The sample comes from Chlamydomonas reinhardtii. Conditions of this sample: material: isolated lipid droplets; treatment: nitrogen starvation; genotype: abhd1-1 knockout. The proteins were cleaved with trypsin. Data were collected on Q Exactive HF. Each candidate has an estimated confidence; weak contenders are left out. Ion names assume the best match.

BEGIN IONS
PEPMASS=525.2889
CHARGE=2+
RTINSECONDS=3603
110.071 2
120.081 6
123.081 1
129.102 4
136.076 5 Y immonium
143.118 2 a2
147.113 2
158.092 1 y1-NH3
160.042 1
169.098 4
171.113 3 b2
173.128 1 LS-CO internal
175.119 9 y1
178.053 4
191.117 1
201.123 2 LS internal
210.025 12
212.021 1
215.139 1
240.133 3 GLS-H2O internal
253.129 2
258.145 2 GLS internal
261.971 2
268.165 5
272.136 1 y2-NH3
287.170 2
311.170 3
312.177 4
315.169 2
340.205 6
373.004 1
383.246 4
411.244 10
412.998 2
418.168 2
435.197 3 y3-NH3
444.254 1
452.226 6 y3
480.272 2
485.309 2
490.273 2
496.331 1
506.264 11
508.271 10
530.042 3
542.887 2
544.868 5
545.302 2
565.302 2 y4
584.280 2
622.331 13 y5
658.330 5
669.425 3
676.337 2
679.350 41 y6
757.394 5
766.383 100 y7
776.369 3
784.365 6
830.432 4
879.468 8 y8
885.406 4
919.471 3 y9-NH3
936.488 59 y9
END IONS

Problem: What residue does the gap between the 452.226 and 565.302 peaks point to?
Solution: The gap is 113.076, which matches leucine or isoleucine (L/I), residue mass 113.084.

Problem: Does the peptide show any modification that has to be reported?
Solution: The answer is no.

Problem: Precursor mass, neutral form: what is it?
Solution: 1048.563 Da = 2 × (m/z − 1.00728).

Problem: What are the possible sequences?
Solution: LGLSGGIYNR
Probability correct: 99%